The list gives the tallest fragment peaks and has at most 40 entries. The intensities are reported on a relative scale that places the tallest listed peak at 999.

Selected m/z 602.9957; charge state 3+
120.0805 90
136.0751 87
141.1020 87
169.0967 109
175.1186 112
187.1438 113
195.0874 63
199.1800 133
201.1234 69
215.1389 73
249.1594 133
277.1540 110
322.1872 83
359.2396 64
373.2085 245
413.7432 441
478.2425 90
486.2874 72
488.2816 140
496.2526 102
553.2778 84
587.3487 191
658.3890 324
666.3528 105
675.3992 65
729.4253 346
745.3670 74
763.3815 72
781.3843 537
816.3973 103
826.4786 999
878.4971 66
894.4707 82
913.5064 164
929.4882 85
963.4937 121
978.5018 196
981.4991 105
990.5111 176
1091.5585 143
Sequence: GHTTVGLDLSPAAVELAR [very strong, 99%]
Mods: none | Formula: C78H131N23O26 | Theoretical neutral mass: 1805.9636 Da | Precursor error: +0.9 ppm | Backbone bonds with an ion: 13 of 17 | Protein match: 2-heptyl-1-hydroxyquinolin-4(1H)-one methyltransferase (htm, P9WKL5) | Position in protein: 84-101 | Residues the ladder does not order: G1-H2, T3-V5, L16-A17
Assignments: 141.1020 = int(PA-CO), 169.0967 = int(PA), 175.1186 = y1, 195.0874 = b2, 201.1234 = int(TV), 359.2396 = y3, 413.7432 = y8^2+, 478.2425 = b5-H2O, 488.2816 = y4, 496.2526 = b5, 553.2778 = b6, 587.3487 = y5, 658.3890 = y6, 666.3528 = b7, 729.4253 = y7, 763.3815 = b8-H2O, 781.3843 = b8, 826.4786 = y8, 894.4707 = b9, 913.5064 = y9, 963.4937 = b10-H2O, 981.4991 = b10

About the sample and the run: The material is from Mycobacterium tuberculosis H37Rv. Proteins were cut into peptides with trypsin. Measured on Orbitrap Eclipse.